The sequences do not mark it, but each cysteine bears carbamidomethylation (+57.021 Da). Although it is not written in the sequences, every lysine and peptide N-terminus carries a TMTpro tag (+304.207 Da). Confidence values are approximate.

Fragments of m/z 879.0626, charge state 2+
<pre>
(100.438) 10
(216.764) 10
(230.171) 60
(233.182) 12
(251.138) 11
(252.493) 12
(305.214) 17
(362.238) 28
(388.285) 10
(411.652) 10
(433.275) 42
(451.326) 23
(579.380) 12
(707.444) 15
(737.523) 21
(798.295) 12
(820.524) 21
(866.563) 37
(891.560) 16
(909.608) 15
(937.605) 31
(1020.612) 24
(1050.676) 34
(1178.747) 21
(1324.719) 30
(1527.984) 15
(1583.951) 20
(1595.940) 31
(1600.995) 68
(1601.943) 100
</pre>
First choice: KEALQQK, probability 99%
Modifications: only the fixed ones
Molecular formula: C60[13C]21H140N14[15N]6O21
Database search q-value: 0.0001
Species: Mus musculus
Stretches of unproven order: none
Assigned peaks: 451.326 (y1), 579.380 (y2), 707.444 (y3), 820.524 (y4), 891.560 (y5), 1020.612 (y6), 737.523 (b1), 866.563 (b2), 937.605 (b3), 1050.676 (b4), 1178.747 (b5), 909.608 (a3), 305.214 (whole tag)

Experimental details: Sampled organism(s): Mus musculus. Recorded for this sample: material: medial prefrontal cortex. enzyme=trypsin. Note that the instrument was Orbitrap Fusion Lumos.